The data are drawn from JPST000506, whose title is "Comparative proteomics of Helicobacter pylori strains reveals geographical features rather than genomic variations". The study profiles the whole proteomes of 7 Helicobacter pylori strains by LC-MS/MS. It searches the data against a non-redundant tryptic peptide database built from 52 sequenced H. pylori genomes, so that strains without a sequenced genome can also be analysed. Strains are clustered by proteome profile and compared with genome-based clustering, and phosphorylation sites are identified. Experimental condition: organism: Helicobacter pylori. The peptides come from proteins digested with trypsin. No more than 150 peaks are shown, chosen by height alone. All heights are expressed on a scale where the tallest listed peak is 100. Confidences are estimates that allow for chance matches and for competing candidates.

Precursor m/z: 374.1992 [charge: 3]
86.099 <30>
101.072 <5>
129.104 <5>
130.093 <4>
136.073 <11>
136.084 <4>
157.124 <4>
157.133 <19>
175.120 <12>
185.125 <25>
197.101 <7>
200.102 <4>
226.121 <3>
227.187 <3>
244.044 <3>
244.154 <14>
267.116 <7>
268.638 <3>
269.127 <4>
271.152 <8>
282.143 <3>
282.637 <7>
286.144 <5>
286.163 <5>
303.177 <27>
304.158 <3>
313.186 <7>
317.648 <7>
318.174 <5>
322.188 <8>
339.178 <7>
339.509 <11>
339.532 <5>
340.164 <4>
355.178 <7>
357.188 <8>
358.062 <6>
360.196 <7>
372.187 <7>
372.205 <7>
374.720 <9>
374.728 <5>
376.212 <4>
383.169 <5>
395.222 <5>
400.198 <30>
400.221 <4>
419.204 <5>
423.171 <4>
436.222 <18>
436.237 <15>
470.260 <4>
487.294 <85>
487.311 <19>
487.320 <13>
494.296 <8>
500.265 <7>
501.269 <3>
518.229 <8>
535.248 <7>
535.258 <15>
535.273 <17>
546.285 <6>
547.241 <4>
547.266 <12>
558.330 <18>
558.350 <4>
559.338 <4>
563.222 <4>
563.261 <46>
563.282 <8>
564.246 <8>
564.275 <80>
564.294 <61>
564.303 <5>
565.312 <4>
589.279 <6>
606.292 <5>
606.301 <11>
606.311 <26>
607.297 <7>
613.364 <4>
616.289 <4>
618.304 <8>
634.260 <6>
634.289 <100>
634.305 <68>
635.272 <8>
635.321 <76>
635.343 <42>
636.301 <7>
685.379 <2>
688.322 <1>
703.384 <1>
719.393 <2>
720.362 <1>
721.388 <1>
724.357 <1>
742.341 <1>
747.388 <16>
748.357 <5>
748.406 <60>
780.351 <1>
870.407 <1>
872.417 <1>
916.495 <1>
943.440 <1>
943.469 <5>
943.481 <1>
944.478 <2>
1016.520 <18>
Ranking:
1. [+57.0215]-GREYALAQR: tentative, 45%
2. GRE[+57.0215]YALAQR: speculative, 10%
Too few site-determining ions to place the modification firmly.
Observed mass: 1119.576 Da
Peak labels (best match): 175.120 y1, 303.177 y2, 487.294 y4, 244.154 y4^2, 558.330 y5, 721.388 y6, 271.152 b2, 400.198 b3, 563.261 b4, 634.289 b5, 317.648 b5^2, 747.388 b6, 357.188 y3-17, 383.169 b3-17, 616.289 b5-18, 372.205 a3, 606.301 a5, 313.186 int LAQ, 101.072 Imm-Q, 559.338 y5 iso1